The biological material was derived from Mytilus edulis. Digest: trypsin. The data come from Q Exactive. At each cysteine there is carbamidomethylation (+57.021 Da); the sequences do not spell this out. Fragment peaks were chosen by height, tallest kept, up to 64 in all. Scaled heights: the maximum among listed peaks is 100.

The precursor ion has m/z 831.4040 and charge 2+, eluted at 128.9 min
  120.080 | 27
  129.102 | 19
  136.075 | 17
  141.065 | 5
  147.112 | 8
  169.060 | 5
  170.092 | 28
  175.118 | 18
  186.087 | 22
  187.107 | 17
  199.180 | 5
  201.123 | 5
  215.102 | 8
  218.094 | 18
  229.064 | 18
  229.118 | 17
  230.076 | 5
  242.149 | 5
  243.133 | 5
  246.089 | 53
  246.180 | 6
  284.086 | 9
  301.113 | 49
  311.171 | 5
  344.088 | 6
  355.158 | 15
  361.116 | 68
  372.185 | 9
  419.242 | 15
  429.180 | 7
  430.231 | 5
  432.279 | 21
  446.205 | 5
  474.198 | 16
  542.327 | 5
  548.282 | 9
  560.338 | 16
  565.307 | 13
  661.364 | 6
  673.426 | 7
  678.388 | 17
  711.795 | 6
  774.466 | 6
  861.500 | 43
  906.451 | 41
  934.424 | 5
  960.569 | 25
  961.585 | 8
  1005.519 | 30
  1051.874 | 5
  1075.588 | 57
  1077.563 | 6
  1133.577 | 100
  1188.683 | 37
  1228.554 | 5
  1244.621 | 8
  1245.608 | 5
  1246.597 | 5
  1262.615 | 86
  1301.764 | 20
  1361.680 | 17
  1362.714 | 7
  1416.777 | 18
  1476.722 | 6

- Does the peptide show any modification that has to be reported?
  The answer is no.

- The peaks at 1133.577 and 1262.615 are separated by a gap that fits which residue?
  The spacing comes out at 129.038. That corresponds to glutamate (E), residue mass 129.043.

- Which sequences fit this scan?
  - ANDVEGAVNMLELMR [near certain]

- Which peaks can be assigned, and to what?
  y10 = 1133.577; y11 = 1262.615; b3 = 301.113; y7 = 906.451; y8 = 1005.519; b2 = 186.087; y1 = 175.118; y12 = 1361.680; y3 = 419.242; y4 = 548.282; b3-NH3 = 284.086; y5 = 661.364; y13 = 1476.722; b2-NH3 = 169.060
Looks chimeric with: NMDLLDVSTIQSVVK (2+), giving y1 = 147.112; b2 = 246.089; y2 = 246.180; b3 = 361.116; y4 = 432.279; b4 = 474.198; y5 = 560.338; y6 = 673.426; y7 = 774.466; y8 = 861.500; y9 = 960.569; y10 = 1075.588; y11 = 1188.683; y12 = 1301.764